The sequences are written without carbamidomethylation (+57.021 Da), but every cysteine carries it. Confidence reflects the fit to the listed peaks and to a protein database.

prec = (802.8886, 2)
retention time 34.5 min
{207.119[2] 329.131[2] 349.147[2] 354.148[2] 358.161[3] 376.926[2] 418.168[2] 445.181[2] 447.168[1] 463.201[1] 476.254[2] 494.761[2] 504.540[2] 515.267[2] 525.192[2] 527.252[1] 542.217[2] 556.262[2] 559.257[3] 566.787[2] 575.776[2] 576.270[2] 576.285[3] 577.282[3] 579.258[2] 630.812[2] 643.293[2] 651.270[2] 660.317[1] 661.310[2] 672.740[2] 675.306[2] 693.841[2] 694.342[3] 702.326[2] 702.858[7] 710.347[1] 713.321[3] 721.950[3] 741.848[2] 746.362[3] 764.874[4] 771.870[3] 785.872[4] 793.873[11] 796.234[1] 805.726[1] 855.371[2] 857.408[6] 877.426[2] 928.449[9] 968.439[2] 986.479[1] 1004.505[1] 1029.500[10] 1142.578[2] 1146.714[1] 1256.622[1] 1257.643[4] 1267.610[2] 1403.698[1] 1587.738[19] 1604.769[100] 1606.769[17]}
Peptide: NSFNLTAFYEKDR
Reliability: almost certain, 99%
Modified residues: none
Chemical formula: C72H105N19O23
Share of listed intensity explained: 54%
Protein: TonB-dependent receptor (CCNA_01189, A0A0H3C7B9)
Species: Caulobacter vibrioides
Order not fixed by the main ion series: N1-S2, Y9-R13
Matched peaks: b(3) (349.15); b(4)-H2O (445.18); b(4) (463.20); b(5)-NH3 (559.26); b(5) (576.27); y(11)-NH3²⁺ (693.84); y(11)-NH3²⁺+i (694.34); y(5) (710.35); parent-H2O²⁺ (793.87); y(6) (857.41); b(8)-H2O (877.43); y(7) (928.45); y(8) (1029.50); y(9) (1142.58); y(10) (1256.62); y(11) (1403.70); parent (1604.77)

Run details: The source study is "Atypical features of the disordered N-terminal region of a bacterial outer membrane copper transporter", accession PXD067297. This sample is of Caulobacter vibrioides NA1000 origin. Conditions of this sample: strain: NA1000; medium: PYE. Peptides were generated by digestion with trypsin. Mass spectrometer used: timsTOF Pro.